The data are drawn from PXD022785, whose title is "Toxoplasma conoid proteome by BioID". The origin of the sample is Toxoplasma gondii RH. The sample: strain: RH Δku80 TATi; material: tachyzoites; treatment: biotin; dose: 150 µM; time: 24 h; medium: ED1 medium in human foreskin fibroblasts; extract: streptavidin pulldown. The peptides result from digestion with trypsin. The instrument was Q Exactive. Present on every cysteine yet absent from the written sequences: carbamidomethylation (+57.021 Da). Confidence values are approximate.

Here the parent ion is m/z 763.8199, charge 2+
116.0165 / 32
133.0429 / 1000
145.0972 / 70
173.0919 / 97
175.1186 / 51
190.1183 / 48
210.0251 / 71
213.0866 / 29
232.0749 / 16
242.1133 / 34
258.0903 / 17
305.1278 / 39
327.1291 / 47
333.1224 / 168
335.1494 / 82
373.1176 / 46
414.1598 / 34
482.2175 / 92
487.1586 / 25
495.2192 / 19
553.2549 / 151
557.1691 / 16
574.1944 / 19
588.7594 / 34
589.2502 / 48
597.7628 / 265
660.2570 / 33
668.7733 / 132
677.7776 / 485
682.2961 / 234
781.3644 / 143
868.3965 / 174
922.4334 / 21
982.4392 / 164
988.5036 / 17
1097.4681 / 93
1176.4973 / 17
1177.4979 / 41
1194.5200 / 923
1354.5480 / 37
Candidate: TACPDNSVEAFCR, 99%
PTMs: only the fixed ones
Chemical formula: C61H95N19O23S2
Monoisotopic mass: 1525.6290 Da
Mass error: -2.4 ppm
Bonds covered: 11 of 12
Measured neutral mass: 1525.625 Da
Termini: one end was not made by the enzyme
Ions assigned: 133.0429 Imm-C(cam) | 145.0972 a(2) | 173.0919 b(2) | 175.1186 y(1) | 213.0866 int. PD | 232.0749 int. AC | 258.0903 int. CP | 305.1278 a(3) | 327.1291 int. PDN | 333.1224 b(3) | 335.1494 y(2) | 373.1176 int. CPD | 414.1598 int. PDNS | 482.2175 y(3) | 487.1586 int. CPDN | 553.2549 y(4) | 588.7594 y(10)-H2O++ | 589.2502 y(10)-NH3++ | 597.7628 y(10)++ | 668.7733 y(11)-H2O++ | 677.7776 y(11)++ | 682.2961 y(5) | 781.3644 y(6) | 868.3965 y(7) | 982.4392 y(8) | 1097.4681 y(9) | 1176.4973 y(10)-H2O | 1177.4979 y(10)-NH3 | 1194.5200 y(10) | 1354.5480 y(11)